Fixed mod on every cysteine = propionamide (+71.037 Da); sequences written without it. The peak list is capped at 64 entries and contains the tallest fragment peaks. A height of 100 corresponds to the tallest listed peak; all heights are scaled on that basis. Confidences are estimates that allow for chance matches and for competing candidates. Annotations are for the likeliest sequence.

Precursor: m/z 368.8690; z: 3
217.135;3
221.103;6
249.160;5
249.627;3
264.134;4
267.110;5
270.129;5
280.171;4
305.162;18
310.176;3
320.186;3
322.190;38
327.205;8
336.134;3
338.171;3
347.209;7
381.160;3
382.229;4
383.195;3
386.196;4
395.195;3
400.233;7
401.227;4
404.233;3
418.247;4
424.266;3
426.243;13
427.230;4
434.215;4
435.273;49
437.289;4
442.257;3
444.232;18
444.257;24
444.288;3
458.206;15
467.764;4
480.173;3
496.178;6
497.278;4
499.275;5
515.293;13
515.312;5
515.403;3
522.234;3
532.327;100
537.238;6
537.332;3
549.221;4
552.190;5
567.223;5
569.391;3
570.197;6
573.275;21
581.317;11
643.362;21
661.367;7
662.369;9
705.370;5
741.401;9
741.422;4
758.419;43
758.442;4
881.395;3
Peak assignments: 532.327 y4; 661.367 y5; 758.419 y6; 444.232 b4; 573.275 b5; 515.293 y4-NH3; 643.362 y5-H2O; 741.401 y6-NH3
Assignment: MKSPETKQR (uncertain, 60%); else other (uncertain, 40%)
Precursor neutral mass: 1103.585 Da

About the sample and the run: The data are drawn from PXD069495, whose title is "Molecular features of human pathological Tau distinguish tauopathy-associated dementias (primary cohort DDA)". The sample was prepared from Homo sapiens. The sample: material: cerebral cortex; clinical group: chronic traumatic encephalopathy; extract: sarkosyl-insoluble fraction. For digestion, trypsin was used. Analysis was carried out on timsTOF Pro.